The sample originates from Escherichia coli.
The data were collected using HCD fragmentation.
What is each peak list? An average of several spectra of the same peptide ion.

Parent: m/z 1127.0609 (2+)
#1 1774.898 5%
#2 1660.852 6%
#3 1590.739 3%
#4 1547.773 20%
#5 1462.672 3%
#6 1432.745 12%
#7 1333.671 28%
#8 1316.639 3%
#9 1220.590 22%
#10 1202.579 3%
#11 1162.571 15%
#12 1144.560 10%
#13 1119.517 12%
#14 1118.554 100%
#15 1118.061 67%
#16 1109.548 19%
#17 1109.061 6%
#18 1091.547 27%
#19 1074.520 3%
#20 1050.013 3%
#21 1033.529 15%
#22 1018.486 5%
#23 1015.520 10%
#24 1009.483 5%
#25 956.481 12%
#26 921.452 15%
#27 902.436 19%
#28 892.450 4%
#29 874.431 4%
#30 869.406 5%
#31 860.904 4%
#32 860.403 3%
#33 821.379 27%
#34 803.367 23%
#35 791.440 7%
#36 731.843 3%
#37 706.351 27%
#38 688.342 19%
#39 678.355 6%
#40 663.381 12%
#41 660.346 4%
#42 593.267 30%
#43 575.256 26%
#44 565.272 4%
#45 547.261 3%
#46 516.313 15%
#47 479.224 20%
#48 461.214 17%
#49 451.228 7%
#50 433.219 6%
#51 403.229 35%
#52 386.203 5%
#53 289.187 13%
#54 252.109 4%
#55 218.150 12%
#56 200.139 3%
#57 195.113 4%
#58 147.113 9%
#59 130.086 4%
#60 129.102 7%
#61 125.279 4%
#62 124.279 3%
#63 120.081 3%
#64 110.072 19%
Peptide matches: {"LGEH[Acetyl]NIDVLEGNEQFINAAK": "almost certain"}
Theoretical neutral mass: 2252.1073 Da
Explained intensity: 84%
Backbone bonds with an ion: 13 of 19
Order not shown by the fragments: L1-H4, V8-L9, G11-E13
Annotated peaks: y1 147.113 | y2 218.150 | y3 289.187 | y4 403.229 | y5 516.313 | y6 663.381 | y7 791.440 | y10 1091.547 | y11 1220.590 | y13 1432.745 | y14 1547.773 | y15 1660.852 | y16 1774.898 | b4 479.224 | b5 593.267 | b6 706.351 | b7 821.379 | b9 1033.529 | b10 1162.571 | b13 1462.672 | b13++ 731.843 | b14 1590.739 | b15++ 869.406 | b18++ 1018.486 | y1-H2O 129.102 | y1-NH3 130.086 | y2-H2O 200.139 | y4-NH3 386.203 | y10-NH3 1074.520 | b4-H2O 461.214 | b5-H2O 575.256 | b6-H2O 688.342 | b7-H2O 803.367 | b8-H2O 902.436 | b9-H2O 1015.520 | b10-H2O 1144.560 | b11-NH3 1202.579 | b15-H2O++ 860.403 | b18-H2O++ 1009.483 | a4 451.228 | a5 565.272 | a6 678.355 | precursor-H2O++ 1118.061 | precursor-NH3++ 1118.554 | Imm-H 110.072 | Imm-F 120.081 | b15-H2O++ isotope 860.904